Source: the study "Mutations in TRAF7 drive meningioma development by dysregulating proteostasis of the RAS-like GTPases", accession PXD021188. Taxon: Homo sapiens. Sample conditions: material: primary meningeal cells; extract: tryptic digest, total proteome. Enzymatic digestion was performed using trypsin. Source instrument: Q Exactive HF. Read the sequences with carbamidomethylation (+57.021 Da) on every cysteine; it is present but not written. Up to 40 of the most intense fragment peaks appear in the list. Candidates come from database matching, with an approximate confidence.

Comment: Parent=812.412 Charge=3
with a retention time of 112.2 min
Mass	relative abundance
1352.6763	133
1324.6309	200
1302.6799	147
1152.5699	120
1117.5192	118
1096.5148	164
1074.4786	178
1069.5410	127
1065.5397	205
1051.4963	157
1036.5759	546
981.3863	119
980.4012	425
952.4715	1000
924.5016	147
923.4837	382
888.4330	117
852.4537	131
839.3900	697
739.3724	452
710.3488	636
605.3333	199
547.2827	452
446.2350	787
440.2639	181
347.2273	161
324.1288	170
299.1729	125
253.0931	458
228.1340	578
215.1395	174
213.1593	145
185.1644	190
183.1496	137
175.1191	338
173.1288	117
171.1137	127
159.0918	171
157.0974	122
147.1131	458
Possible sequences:
  SRTPPEAIALCSSLLEYTPSSR - confident, 99%
Explained intensity: 52% | Cleavages seen: 12 of 21 | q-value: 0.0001 | Measured neutral mass: 2434.214 Da | Order not fixed by the main ion series: S1-A7, C11-S12, P19-S21
Annotation: 175.1191 [y(1)]; 446.2350 [y(4)]; 547.2827 [y(5)]; 710.3488 [y(6)]; 839.3900 [y(7)]; 952.4715 [y(8)]; 1065.5397 [y(9)]; 1152.5699 [y(10)]; 739.3724 [b(7)]; 852.4537 [b(8)]; 923.4837 [b(9)]; 1036.5759 [b(10)]; 1352.6763 [b(13)-H2O]